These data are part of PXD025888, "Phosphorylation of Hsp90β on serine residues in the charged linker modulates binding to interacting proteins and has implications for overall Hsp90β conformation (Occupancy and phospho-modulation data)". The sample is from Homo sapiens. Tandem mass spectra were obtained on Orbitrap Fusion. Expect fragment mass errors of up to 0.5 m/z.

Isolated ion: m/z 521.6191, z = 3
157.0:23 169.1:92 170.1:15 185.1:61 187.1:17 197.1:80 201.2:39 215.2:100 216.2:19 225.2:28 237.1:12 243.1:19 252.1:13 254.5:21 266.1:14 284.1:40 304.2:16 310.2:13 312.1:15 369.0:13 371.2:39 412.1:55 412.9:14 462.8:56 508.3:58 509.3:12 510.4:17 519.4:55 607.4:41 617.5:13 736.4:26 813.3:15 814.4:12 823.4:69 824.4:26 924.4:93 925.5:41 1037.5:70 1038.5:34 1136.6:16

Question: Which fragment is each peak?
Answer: {"215.2": "a2", "924.4": "y8", "1037.5": "y9", "823.4": "y7", "185.1": "y1", "508.3": "y4", "462.8": "y8++", "412.1": "y7++ or y11+++", "519.4": "y9++", "607.4": "y5", "925.5": "y8 isotope", "284.1": "y2", "371.2": "y3", "1038.5": "y9 isotope", "225.2": "b2-H2O", "736.4": "y6", "824.4": "y7 isotope", "243.1": "b2", "510.4": "y9-H2O++", "304.2": "y5++", "1136.6": "y10", "312.1": "b3-H2O", "266.1": "y2-H2O", "617.5": "y11++", "509.3": "y4 isotope"}

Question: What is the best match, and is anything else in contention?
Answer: ELSPVLTSEVHSVR[Label:13C(6)15N(4)] [high]

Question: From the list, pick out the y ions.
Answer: y1, y2, y3, y4, y5, y6, y7, y8, y9, y10 and y11.

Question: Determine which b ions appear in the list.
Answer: b2.

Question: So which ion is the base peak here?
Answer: Peak m/z 215.2 -> a2: the first 2 residues (EL), charge 1+, minus CO.

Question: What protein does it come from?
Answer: Integrator complex subunit 13 (INTS13, Q9NVM9), residues 225 to 238.